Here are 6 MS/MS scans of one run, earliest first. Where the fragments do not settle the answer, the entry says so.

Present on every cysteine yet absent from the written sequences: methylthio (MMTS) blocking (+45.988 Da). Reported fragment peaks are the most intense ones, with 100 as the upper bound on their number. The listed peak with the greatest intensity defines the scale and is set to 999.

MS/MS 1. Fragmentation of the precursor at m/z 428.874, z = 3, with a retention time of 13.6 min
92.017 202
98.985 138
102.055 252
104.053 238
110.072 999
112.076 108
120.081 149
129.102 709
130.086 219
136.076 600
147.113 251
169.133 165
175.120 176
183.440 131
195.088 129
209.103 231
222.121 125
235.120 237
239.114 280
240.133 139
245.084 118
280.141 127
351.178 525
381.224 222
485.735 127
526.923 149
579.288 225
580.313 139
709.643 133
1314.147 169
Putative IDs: no peptide assigned

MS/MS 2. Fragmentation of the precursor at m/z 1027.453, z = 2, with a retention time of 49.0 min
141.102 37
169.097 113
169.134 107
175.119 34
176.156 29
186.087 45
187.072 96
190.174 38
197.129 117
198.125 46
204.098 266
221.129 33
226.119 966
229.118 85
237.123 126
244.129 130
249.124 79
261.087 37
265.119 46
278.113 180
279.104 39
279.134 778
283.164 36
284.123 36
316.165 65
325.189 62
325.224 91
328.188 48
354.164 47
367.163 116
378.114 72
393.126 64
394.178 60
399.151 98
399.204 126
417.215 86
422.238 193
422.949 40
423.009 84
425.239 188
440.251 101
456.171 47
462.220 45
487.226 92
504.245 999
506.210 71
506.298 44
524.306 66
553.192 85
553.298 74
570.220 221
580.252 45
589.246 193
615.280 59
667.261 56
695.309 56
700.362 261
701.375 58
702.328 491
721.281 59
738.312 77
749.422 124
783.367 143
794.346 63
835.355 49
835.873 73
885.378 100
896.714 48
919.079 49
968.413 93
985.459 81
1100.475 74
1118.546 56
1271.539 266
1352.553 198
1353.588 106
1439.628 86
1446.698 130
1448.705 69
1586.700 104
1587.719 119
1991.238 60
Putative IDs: not identified

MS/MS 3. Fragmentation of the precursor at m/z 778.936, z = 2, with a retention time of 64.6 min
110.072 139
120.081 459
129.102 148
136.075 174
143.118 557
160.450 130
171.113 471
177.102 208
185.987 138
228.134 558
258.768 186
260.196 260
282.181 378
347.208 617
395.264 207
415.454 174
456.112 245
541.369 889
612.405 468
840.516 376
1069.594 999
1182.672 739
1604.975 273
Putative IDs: no reliable match

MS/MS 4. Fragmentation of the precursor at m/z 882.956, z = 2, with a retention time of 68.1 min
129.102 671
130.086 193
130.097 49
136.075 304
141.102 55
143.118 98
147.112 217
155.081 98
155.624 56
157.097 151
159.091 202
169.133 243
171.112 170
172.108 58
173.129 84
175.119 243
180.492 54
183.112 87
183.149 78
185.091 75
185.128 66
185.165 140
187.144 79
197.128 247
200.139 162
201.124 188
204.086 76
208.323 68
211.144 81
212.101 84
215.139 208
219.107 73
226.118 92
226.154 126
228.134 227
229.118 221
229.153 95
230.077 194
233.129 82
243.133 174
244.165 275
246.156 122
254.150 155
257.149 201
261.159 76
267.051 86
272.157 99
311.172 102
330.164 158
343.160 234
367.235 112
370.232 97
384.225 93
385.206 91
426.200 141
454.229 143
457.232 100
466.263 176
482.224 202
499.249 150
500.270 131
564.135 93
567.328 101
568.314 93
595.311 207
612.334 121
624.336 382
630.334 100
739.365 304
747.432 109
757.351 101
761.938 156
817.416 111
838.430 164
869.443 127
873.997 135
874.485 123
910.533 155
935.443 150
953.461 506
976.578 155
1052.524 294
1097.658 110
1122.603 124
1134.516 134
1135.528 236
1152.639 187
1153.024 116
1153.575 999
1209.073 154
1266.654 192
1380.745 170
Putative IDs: unknown

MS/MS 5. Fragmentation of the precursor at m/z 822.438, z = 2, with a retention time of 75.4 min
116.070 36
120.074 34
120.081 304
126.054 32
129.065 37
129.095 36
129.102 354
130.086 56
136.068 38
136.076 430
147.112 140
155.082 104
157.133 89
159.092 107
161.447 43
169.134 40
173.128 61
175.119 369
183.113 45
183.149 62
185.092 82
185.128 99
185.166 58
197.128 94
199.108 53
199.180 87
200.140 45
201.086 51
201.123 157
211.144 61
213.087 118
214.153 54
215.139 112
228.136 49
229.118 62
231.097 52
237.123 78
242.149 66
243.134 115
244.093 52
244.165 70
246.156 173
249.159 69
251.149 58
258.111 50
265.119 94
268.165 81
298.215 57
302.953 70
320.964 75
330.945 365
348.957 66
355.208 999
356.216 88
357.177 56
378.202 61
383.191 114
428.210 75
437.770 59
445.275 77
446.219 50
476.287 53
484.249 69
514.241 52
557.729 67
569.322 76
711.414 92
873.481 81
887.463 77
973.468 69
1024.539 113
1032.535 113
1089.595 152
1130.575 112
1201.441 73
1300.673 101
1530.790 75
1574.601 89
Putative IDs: unidentified

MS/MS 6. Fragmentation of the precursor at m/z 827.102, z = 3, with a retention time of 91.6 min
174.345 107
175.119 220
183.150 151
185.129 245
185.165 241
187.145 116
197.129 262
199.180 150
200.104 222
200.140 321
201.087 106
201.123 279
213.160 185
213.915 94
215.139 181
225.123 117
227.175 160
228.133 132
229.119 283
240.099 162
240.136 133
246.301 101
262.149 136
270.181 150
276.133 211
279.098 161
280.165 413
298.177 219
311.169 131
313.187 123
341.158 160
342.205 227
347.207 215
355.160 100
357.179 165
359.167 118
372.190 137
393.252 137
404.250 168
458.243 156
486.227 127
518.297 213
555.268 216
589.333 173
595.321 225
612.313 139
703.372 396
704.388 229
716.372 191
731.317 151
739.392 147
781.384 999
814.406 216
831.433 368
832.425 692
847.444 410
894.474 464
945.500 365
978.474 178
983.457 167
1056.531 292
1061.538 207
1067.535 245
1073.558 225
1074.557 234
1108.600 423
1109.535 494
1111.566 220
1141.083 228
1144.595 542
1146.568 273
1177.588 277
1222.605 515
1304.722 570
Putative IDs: no peptide assigned

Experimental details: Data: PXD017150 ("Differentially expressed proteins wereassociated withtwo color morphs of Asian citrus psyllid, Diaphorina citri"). Taxonomy: Diaphorina citri. The proteins had been digested by trypsin. The measurements were made on Q Exactive.